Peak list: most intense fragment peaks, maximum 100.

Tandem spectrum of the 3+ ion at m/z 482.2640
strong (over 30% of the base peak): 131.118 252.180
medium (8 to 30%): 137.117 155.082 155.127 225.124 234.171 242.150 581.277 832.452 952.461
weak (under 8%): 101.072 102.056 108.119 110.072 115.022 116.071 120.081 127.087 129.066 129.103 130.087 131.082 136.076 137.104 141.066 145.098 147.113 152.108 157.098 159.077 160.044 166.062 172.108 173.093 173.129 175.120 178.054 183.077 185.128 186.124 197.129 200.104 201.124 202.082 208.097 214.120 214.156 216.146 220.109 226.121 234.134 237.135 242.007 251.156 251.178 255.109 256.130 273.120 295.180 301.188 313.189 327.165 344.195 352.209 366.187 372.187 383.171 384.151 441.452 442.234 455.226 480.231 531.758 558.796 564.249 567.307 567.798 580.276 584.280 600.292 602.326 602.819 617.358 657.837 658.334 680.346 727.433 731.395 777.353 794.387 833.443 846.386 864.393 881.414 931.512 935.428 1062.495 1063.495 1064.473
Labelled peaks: y1+ at 155.127; y2+ at 252.180; y5+ at 617.358; y6+ at 731.395; y7+ at 832.452; y8+ at 931.512; y11++ at 602.326; b2+ at 242.150; b3+ at 313.189; y1-H2O+ at 137.117; y2-H2O+ at 234.171; y12-NH3++ at 657.837; b2-NH3+ at 225.124; b3-H2O+ at 295.180; a2+ at 214.156; internal-ASN-H2O at 255.109; internal-ASN at 273.120; internal-TNK(+8) at 352.209; internal-K(+8)ND at 366.187; internal-ASNV at 372.187; internal-NK(+8)ND at 480.231; imm Q at 101.072; y12-NH3++ isotope at 658.334
Matches:
1. LQASNVTNK(+8)NDPK(+8) (99%)
PTMs: a heavy SILAC label on K9 and a heavy SILAC label on K13 | Elemental formula: C47[13C]12H101N15[15N]4O22 | Theoretical neutral mass: 1443.7653 Da | Matched intensity: 50% | Cleavages seen: 8 of 12 | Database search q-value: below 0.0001 | From protein: RNA-binding protein Raly (RALY, Q9UKM9)

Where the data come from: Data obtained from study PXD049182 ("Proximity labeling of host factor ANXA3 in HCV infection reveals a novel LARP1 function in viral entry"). Sample details: organism: Homo sapiens; hepatitis C virus; strain: Huh7.5; material: cell lysate streptavidin pull-down; extract: biotinylated proteins, streptavidin enrichment, in-gel trypsin digest. Cleavage enzyme: trypsin. Fragmentation by HCD; spectra measured on Q Exactive.